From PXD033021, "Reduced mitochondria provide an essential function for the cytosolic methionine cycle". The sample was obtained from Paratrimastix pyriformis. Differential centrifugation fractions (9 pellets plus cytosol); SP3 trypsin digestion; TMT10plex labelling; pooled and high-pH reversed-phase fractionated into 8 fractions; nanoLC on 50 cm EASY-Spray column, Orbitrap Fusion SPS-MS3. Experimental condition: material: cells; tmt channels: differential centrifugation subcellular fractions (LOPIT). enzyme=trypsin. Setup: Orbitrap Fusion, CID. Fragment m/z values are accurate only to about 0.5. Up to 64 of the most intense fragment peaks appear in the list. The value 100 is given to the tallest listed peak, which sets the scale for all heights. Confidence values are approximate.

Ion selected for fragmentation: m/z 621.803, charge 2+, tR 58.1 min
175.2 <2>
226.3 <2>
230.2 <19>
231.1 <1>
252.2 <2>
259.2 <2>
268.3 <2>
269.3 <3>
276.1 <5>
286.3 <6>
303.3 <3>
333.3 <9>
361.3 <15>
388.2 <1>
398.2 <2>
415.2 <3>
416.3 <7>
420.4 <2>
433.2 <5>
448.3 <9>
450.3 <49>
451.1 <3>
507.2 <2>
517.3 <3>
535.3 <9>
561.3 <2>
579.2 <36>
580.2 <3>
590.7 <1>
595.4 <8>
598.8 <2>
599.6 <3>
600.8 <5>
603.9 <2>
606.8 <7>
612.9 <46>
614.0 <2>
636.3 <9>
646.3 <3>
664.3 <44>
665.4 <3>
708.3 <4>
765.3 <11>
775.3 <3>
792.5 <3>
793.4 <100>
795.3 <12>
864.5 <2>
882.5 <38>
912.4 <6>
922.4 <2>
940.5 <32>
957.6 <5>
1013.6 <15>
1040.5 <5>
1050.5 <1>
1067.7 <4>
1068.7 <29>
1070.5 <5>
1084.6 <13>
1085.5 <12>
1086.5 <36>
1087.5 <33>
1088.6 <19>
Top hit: [TMT6plex]-MSSEEFQR 99%
Modifications: a TMT 6/10/11-plex tag on the N-terminus | Explained intensity: 68% | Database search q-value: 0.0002 | Species: Paratrimastix pyriformis | Observed mass: 1241.591 Da
Ions assigned:
  175.2 y1
  286.3 y2-NH3
  303.3 y2
  333.3 a1
  361.3 b1
  420.4 a2
  448.3 b2
  450.3 y3
  451.1 y3 iso1
  517.3 b3-H2O
  535.3 b3
  561.3 y4-H2O
  579.2 y4
  580.2 y4 iso1
  612.9 precursor-H2O²⁺
  636.3 a4
  646.3 b4-H2O
  664.3 b4
  665.4 b4 iso1
  708.3 y5
  765.3 a5
  775.3 b5-H2O
  793.4 b5
  795.3 y6
  882.5 y7
  912.4 a6
  940.5 b6
  1040.5 a7
  1050.5 b7-H2O
  1068.7 b7